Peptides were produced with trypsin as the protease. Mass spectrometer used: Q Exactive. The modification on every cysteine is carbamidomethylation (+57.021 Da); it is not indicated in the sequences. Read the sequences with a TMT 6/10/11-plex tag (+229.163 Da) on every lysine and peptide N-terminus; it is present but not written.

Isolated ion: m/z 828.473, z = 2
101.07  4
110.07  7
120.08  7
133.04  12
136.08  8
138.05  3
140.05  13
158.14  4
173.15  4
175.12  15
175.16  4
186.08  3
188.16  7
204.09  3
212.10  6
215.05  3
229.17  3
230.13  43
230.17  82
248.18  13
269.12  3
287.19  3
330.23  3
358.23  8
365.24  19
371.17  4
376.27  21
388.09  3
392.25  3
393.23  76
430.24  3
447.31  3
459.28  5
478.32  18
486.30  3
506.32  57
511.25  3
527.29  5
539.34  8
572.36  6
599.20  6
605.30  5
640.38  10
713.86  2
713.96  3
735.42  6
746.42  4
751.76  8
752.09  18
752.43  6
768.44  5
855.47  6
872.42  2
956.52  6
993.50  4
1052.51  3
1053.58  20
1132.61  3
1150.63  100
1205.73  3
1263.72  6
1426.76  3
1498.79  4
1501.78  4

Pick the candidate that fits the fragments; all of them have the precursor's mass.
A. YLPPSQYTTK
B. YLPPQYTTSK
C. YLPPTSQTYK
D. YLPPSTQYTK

Option C.

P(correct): 99%
Explained peaks:
imm Q 101.07
imm Y 136.08
whole tag 230.17
a1 365.24
y1 376.27
b1 393.23
a2 478.32
b2 506.32
PPTSQ internal 511.25
y7^2 527.29
y2 539.34
y3 640.38
y4 768.44
y5 855.47
y6 956.52
y7 1053.58
y8-H2O 1132.61
y8 1150.63
y9 1263.72